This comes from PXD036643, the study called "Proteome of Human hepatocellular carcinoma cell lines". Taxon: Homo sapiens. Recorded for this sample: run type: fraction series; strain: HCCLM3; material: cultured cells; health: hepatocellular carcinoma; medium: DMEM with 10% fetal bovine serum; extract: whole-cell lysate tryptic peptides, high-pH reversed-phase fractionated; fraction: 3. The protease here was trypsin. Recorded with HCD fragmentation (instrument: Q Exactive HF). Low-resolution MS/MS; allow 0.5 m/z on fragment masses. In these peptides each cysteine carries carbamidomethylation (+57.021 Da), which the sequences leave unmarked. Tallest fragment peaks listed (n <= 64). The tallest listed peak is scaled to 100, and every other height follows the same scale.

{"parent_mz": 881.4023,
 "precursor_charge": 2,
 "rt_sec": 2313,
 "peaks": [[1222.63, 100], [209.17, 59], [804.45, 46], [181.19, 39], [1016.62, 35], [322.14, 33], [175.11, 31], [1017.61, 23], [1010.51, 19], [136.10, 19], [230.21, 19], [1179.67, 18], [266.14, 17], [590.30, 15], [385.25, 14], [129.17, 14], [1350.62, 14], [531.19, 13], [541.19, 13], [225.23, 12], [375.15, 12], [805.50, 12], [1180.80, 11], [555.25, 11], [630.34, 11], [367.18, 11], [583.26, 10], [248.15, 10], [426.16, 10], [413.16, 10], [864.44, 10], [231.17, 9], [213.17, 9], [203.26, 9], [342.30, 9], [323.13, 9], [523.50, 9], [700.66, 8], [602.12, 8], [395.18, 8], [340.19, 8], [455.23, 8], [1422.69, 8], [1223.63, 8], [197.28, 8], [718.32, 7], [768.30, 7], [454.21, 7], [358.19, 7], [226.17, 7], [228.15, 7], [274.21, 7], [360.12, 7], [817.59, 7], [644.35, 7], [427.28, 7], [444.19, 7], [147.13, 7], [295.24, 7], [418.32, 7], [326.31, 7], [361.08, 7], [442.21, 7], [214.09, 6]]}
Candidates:
1. HAMNEYPDSCAVLVR - confident, 99%
Chemical formula: C74H116N22O24S2
Theoretical neutral mass: 1760.7974 Da
Error: -4.2 ppm
Share of listed intensity explained: 45%
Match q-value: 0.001
Measured neutral mass: 1760.790 Da
Peptide ends: one end was not made by the enzyme
Stretches of unproven order: H1-A2, P7-D8, C10-L13
Marked peaks: 175.11 y1; 274.21 y2; 804.45 y7; 1016.62 y9; 1179.67 y10; 590.30 y10^2+; 1422.69 y12; 209.17 b2; 340.19 b3; 454.21 b4; 583.26 b5; 523.50 b9^2+; 322.14 b3-18; 181.19 a2; 426.16 a4; 555.25 a5; 718.32 a6; 136.10 immonium Y; 805.50 y7 13C; 1017.61 y9 13C; 1180.80 y10 13C